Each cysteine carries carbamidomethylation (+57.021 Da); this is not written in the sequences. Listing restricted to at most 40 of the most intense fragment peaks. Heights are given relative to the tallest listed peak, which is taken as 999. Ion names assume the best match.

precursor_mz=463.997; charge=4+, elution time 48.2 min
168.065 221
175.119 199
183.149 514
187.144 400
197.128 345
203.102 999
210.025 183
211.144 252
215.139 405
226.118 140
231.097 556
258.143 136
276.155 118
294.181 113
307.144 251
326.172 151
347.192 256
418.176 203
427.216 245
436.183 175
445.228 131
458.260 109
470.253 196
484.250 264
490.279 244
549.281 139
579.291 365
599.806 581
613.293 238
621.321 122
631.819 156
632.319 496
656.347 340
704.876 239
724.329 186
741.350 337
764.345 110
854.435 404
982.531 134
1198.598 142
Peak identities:
y2 276.155
y3 347.192
y4 484.250
y5 613.293
y6 741.350
y7 854.435
y8 982.531
y9++ 549.281
y10 1198.598
y10++ 599.806
y11++ 656.347
y12++ 704.876
y12+++ 470.253
b2 231.097
b4 445.228
y2-H2O 258.143
y6-NH3 724.329
b3-H2O 326.172
b4-H2O 427.216
a2 203.102
internal-PL-CO 183.149
internal-IT-CO 187.144
internal-IT-H2O 197.128
internal-PL 211.144
internal-IT 215.139
internal-LTDK 458.260
Possible sequences: {"TEITPLTDKIQEHAEK": "near certain"}
Mods: none
Share of listed intensity explained: 72%
Cleavages seen: 12 of 15
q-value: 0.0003
Organism: Salmo salar
Residues whose order the peaks leave open: T1-E2, I3-T4, E15-K16

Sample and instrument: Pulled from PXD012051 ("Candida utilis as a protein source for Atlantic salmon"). Species sampled: Salmo salar. The proteins were cleaved with trypsin. What were the spectra measured on? Q Exactive.